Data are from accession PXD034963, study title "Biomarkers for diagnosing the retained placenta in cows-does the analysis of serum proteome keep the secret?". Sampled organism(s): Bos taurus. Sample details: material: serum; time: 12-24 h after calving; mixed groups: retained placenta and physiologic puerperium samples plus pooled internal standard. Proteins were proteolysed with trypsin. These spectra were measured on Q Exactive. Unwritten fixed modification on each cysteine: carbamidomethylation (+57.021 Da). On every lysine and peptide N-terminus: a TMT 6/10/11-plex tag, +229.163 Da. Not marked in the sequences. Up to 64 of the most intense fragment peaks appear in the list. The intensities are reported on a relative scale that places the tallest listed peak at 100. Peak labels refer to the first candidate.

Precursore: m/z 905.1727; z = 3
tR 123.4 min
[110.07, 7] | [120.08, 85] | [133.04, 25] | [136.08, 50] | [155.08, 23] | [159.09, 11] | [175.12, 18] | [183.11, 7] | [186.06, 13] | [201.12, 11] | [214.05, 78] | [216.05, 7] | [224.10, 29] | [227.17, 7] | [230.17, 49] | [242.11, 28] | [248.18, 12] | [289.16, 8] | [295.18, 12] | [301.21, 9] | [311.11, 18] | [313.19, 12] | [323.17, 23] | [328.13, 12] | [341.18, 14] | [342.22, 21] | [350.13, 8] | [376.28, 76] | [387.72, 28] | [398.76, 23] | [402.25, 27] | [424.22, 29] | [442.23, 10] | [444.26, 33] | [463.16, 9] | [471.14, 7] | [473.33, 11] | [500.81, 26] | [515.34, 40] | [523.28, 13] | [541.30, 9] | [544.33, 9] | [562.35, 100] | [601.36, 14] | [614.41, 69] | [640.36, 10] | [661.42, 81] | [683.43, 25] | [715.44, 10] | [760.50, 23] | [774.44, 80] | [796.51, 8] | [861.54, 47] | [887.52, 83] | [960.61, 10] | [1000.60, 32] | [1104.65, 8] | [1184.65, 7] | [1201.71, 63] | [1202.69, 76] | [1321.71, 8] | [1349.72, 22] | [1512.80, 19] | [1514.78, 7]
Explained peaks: 120.08 = Imm-F, 133.04 = Imm-C(cam), 136.08 = Imm-Y, 155.08 = internal PG, 159.09 = Imm-W, 183.11 = internal IS-H2O, 201.12 = internal IS, 224.10 = internal PGS-H2O, 227.17 = internal LI, 230.17 = whole tag, 242.11 = internal PGS, 301.21 = b1, 341.18 = internal PGSV, 350.13 = internal SDF, 376.28 = y1, 442.23 = internal PGSVT, 515.34 = b3, 541.30 = internal PGSVTV, 544.33 = y8-NH3^2, 562.35 = y2, 601.36 = y9^2, 614.41 = b4, 661.42 = y3, 760.50 = y4, 774.44 = b5, 861.54 = y5, 887.52 = b6, 960.61 = y6, 1000.60 = b7, 1184.65 = b9-H2O, 1201.71 = y9, 1349.72 = b10, 1512.80 = b11
Leading candidate: ATLVCLISDFYPGSVTVVWK - 99%
Mods: only the fixed ones; Intensity explained: 66%; Precursor neutral mass: 2712.496 Da; Order taken from the database: T2-L3, S8-F10, P12-S14